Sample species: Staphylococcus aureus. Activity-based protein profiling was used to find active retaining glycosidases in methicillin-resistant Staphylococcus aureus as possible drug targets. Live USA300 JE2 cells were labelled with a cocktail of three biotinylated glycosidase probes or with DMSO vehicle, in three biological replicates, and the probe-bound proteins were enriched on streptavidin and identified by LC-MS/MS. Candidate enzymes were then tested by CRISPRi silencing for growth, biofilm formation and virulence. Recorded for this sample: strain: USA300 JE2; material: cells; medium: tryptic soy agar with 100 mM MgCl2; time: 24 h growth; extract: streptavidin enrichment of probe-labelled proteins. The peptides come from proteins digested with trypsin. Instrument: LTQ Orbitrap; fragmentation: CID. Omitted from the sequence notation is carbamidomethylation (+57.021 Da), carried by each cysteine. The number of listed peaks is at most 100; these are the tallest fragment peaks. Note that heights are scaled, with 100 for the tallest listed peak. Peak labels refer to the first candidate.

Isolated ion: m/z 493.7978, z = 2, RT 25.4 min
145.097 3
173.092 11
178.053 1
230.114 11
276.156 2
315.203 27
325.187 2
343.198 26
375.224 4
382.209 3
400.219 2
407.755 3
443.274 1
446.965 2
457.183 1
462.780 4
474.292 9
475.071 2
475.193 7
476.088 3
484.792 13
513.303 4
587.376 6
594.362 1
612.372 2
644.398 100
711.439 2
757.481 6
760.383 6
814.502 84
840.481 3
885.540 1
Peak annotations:
276.156 → y2 +EK
375.224 → y3 +V
474.292 → y4 +V
587.376 → y5 +I
644.398 → y6 +G
757.481 → y7 +I
814.502 → y8 +G
407.755 → y8++
885.540 → y9 +A
443.274 → y9++
173.092 → b2 +TA
230.114 → b3 +G
343.198 → b4 +I
400.219 → b5 +G
513.303 → b6 +I
612.372 → b7 +V
711.439 → b8 +V
840.481 → b9 +E
325.187 → b4-H2O
382.209 → b5-H2O
594.362 → b7-H2O
145.097 → a2
315.203 → a4
484.792 → precursor-H2O++
Suggested sequence: TAGIGIVVEK
ID confidence: 99%
Modified residues: none | Precursor error: +0.3 ppm | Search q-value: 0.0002 | Order not fixed by the main ion series: none